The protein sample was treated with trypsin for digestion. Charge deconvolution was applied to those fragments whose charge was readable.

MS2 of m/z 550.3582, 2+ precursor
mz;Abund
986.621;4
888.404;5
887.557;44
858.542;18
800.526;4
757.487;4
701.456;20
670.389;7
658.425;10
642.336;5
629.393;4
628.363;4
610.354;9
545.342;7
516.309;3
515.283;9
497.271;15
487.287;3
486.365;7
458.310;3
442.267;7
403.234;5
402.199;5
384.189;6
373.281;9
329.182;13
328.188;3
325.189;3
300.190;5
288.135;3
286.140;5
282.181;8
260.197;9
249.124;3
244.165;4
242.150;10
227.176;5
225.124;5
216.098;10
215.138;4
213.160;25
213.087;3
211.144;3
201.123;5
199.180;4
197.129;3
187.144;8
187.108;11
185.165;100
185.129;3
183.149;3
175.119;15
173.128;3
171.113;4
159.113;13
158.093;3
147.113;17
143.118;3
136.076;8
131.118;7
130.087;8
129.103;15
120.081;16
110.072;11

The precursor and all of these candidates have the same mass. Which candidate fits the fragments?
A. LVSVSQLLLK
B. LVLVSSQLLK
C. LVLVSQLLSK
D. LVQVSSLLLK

Option A. Compare the matched b and y ions: 10 for A, 6 for B, 4 for C and 7 for D.

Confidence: 0.99
Peak identities: 147.113 is y1+, 260.197 is y2+, 373.281 is y3+, 486.365 is y4+, 701.456 is y6+, 800.526 is y7+, 887.557 is y8+, 986.621 is y9+, 213.160 is b2+, 300.190 is b3+, 129.103 is y1-H2O+, 130.087 is y1-NH3+, 282.181 is b3-H2O+, 185.165 is a2+, 159.113 is internal-VS-CO, 187.108 is internal-VS, 199.180 is internal-LL-CO, 216.098 is internal-SQ, 227.176 is internal-LL, 242.150 is internal-QL, 329.182 is internal-SQL, 402.199 is internal-SVSQ, 442.267 is internal-SQLL